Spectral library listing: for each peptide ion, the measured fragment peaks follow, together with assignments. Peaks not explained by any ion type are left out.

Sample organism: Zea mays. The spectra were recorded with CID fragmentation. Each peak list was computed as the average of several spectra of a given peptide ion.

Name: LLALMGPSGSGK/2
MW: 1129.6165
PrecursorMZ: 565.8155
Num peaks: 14
227.169 13 b2
298.206 25 b3
348.183 7 y4
383.296 7 a4
411.284 9 b4
500.754 6 y11-NH3++
532.262 24 y6
557.290 6 p-NH3++
571.275 12 y7-H2O
589.283 96 y7
720.322 85 y8
833.404 35 y9
904.440 100 y10
1017.528 21 y11
Reliability: 99%